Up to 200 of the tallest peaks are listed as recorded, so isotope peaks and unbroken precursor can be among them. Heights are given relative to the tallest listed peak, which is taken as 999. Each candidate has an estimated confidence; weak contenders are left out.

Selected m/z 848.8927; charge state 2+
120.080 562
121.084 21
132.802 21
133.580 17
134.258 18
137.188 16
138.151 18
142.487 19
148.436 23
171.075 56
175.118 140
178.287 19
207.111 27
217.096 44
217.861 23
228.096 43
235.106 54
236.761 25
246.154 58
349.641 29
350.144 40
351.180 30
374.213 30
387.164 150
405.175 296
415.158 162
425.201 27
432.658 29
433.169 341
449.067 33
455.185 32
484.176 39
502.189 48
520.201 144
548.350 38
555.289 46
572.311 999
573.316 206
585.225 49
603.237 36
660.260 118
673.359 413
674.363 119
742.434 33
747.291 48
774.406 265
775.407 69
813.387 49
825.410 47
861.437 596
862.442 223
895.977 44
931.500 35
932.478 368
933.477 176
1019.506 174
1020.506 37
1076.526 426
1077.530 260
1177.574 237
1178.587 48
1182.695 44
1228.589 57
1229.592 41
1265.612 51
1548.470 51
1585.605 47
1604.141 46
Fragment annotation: 175.118 y1, 246.154 y2, 374.213 y3, 572.311 y5, 673.359 y6, 774.406 y7, 861.437 y8, 932.478 y9, 1019.506 y10, 1076.526 y11, 1177.574 y12, 433.169 b4, 520.201 b5, 555.289 y5-NH3, 415.158 b4-H2O, 502.189 b5-H2O, 603.237 b6-H2O, 660.260 b7-H2O, 747.291 b8-H2O, 171.075 a2, 405.175 a4, 207.111 int. SF-CO, 217.096 int. SF-H2O, 235.106 int. SF, 120.080 imm F, 121.084 imm F isotope, 573.316 y5 isotope, 674.363 y6 isotope, 775.407 y7 isotope, 862.442 y8 isotope, 933.477 y9 isotope, 1020.506 y10 isotope, 1077.530 y11 isotope, 1178.587 y12 isotope
Sequence: [Gln->pyro-Glu]-QSSFSTGSASTTPTQAR
Probability: 0.99
Mods: cyclisation to pyroglutamate on the N-terminus
Error: +0.5 ppm
Backbone bonds with an ion: 12 of 16
Residues the ladder does not order: Q1-F4, P13-T14

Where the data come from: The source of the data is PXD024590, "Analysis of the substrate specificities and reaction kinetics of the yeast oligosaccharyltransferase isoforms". Sample organism: Saccharomyces cerevisiae. The sample: strain: BY4742 derivative; material: purified oligosaccharyltransferase complex; genotype: OST3 complex only (ost6 deletion, OST3 overexpression, OST4-1D4 tag); extract: tryptic peptides, EndoH deglycosylated. Enzyme: trypsin. MS/MS on Q Exactive, fragmentation by HCD.